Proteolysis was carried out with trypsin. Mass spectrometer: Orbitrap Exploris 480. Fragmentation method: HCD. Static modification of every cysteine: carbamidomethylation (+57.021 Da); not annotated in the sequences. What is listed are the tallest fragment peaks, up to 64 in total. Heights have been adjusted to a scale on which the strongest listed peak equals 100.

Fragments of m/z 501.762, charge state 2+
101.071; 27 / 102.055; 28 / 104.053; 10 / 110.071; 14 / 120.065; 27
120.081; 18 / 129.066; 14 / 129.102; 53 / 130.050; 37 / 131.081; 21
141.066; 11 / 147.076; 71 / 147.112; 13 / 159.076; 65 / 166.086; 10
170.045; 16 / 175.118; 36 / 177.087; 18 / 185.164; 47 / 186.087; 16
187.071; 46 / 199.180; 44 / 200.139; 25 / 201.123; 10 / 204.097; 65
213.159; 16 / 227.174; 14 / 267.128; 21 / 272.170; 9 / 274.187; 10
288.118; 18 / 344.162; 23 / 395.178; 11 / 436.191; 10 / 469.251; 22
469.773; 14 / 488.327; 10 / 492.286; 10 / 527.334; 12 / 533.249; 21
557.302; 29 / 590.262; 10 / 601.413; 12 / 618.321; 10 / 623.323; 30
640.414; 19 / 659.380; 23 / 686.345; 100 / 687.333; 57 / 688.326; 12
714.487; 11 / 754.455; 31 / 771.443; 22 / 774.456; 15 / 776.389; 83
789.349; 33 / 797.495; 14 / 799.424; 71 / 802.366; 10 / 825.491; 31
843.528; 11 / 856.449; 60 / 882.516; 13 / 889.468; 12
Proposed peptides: {"RIDTAELGQ": "favoured", "RLDTAELGQ": "outside chance"}
Observed mass: 1001.509 Da
Peak identities (top candidate):
  686.35 b6
  147.08 y1
  799.42 b7
  204.10 y2
  856.45 b8
  187.07 y2-NH3
  130.05 y1-NH3
  557.30 b5
  102.06 imm(E)
  101.07 imm(Q)
  288.12 int(DTA)
  186.09 y2-H2O
  129.07 y1-H2O